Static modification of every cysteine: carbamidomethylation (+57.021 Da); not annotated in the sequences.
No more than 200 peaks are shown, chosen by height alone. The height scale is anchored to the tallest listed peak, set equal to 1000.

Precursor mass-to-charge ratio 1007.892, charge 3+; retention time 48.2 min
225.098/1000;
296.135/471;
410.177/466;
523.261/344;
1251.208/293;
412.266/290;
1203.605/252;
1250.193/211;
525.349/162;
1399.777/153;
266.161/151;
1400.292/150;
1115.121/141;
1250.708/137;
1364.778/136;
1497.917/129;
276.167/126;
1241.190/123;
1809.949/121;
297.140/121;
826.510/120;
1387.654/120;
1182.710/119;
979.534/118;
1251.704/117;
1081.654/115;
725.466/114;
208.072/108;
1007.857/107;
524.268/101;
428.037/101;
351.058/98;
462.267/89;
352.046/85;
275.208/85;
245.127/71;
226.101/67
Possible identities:
1. SHANIGTIGHVDHGKTTLTAAITTVLHKK (90%)
Modifications: none | Molecular formula: C132H221N41O40 | Calculated mass: 3020.6520 Da | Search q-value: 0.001 | Protein match: Elongation factor Tu (tuf, P33166) | Measured neutral mass: 3020.654 Da
Matched peaks:
* 225.098 = b2+
* 226.101 = b2+ isotope
* 266.161 = internal-HK
* 275.208 = y2+
* 296.135 = b3+
* 297.140 = b3+ isotope
* 410.177 = b4+
* 412.266 = y3+
* 523.261 = b5+
* 524.268 = b5+ isotope
* 525.349 = y4+
* 725.466 = y6+
* 826.510 = y7+
* 1182.710 = y11+
* 1241.190 = y24-H2O++
* 1250.193 = y24++

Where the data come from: Taxonomy: Bacillus subtilis. Conditions of this sample: extract: phosphopeptide enrichment. The protease used was trypsin. Run on TripleTOF 5600.